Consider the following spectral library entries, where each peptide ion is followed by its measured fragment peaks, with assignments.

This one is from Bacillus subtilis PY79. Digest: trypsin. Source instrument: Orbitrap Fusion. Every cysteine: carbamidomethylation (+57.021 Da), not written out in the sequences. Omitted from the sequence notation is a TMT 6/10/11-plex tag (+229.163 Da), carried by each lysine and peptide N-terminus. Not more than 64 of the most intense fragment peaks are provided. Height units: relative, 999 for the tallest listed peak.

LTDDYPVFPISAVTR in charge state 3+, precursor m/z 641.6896
110.07	133
120.08	356 (F immonium)
136.08	280 (Y immonium)
158.06	44
159.09	84
169.13	97 (PV-CO internal)
175.12	86 (y1)
176.16	41
183.15	150 (PI-CO internal)
197.13	73 (PV internal)
211.14	62 (PI internal)
230.17	351 (cleaved tag)
248.18	182
259.27	809
271.14	74
298.18	37 (PIS internal)
315.26	45 (a1)
343.26	89 (b1)
369.21	49 (PISA internal)
376.28	266
433.30	36
444.30	42 (b2)
446.27	38 (y4)
447.31	102
473.33	42
486.29	71 (y9-H2O++)
489.36	55
517.27	49
533.31	284 (y5)
548.36	100
559.33	129 (b3)
602.37	33
625.39	36
633.36	114
646.39	142 (y6)
647.43	57
674.36	999 (b4)
692.38	34
701.43	44
727.46	53
743.44	755 (y7)
801.54	33
805.46	38
809.43	131 (a5)
837.42	850 (b5)
838.53	51
881.53	52
890.51	360 (y8)
934.47	141 (b6)
989.58	88 (y9)
1005.55	79 (a7)
1033.54	170 (b7)
1034.64	35
1086.63	68 (y10)
1145.71	60
1171.73	72
1256.78	39
1282.80	92
1308.82	48
1393.87	42
1458.73	40
1668.03	42
1729.02	38
1890.90	77
Confidence: 90%

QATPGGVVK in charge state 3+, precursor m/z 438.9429
110.06	17
110.07	77
120.08	24
136.08	20
155.08	98 (PG internal)
171.15	19
175.12	34
176.16	67
188.16	35
212.10	154 (PGG internal)
230.17	368 (cleaved tag)
247.20	27
248.18	102
256.66	25
259.26	999
262.15	15
283.18	94
311.17	40 (PGGV internal)
315.26	17
317.22	13
330.23	128 (a1)
331.26	28
358.23	466 (b1)
359.25	15 (y1-NH3)
375.27	17
376.28	941 (y1)
386.26	23
401.27	114 (a2)
412.24	13 (b2-NH3)
429.27	599 (b2)
433.30	21
458.29	15
467.28	26
474.34	19
475.35	953 (y2)
484.31	115
486.29	172
486.33	29
502.32	186 (a3)
512.30	182 (b3-H2O)
529.31	17
530.32	778 (b3)
574.41	64 (y3)
581.36	72
631.44	120 (y4)
635.42	17
640.36	16
656.40	21 (a5)
666.38	26 (b5-H2O)
684.39	214 (b5)
688.46	272 (y5)
697.39	30
713.42	139 (a6)
723.40	26 (b6-H2O)
741.41	538 (b6)
785.51	74 (y6)
812.49	64 (a7)
830.52	38
840.48	47 (b7)
901.59	18
929.58	18
999.57	16
1156.70	35
1313.83	20
Confidence: 99%

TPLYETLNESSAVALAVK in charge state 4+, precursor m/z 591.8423
102.06	70 (E immonium)
110.07	174
120.08	276
136.08	258 (Y immonium)
143.12	47
159.09	56
176.16	52
183.06	65
213.09	43
230.17	431 (cleaved tag)
244.09	77 (NE internal)
248.18	183
259.27	999
296.14	105
313.25	61
331.22	105 (b1)
343.26	59
376.28	708 (y1)
395.21	55
433.30	120
442.32	49
447.31	77
463.31	53
464.27	44
467.76	46
475.35	434 (y2)
485.27	43
504.34	92
507.29	70
510.82	168
513.36	69 (a3)
535.85	43
541.36	323 (b3)
546.38	373 (y3)
549.27	93
564.34	60
571.37	47
574.34	46
575.37	50
599.88	65
643.40	95
659.47	164 (y4)
685.41	163
690.40	85
699.43	129
704.42	254 (b4)
730.50	131 (y5)
754.36	130
771.44	59
789.47	60
812.51	89
825.40	162
833.47	272 (b5)
877.57	53
916.50	240 (b6-H2O)
934.51	204 (b6)
1007.55	42
1025.56	258
1047.59	114 (b7)
1150.15	51
1267.78	74
1272.67	48 (b9-H2O)
1290.68	126 (b9)
2143.11	66
Confidence: 99%

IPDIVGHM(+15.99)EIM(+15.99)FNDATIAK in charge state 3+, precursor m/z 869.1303
110.07	337 (H immonium)
120.08	45 (F immonium)
136.08	29
167.09	80 (GH-CO internal)
176.16	68
178.23	133
188.16	45
195.09	40 (GH internal)
213.09	46 (PD internal)
221.10	36
229.17	19
230.17	630 (cleaved tag)
248.18	143
259.27	999
277.09	23 (M(+15.99)E internal)
278.13	29
288.20	33
315.26	224 (a1)
326.17	38 (PDI internal)
343.26	380 (b1)
376.28	277 (y1)
447.31	370 (y2)
554.81	72 (b8++)
555.34	349 (b3)
560.40	136 (y3)
573.83	33
587.83	57
591.33	41
605.83	26
621.37	27
629.87	18
640.43	23 (a4)
643.87	45
653.37	19
654.36	18
661.45	187 (y4)
662.38	22
668.42	225 (b4)
685.39	31
702.36	26
717.39	24
732.49	236 (y5)
739.49	29 (a5)
767.49	228 (b5)
791.43	22
824.51	623 (b6)
831.40	26
841.55	21
847.51	99 (y6)
882.41	19
886.45	19
901.53	27
933.58	299 (a7)
961.56	561 (b7)
1036.55	19
1044.61	269 (b8-CH4SO)
1108.63	63 (y8)
1118.30	25
1150.57	25
1173.65	166 (b9-CH4SO)
1191.66	80 (y9-CH4SO)
1237.65	281 (b9)
1455.24	21
1836.47	27
Confidence: 99%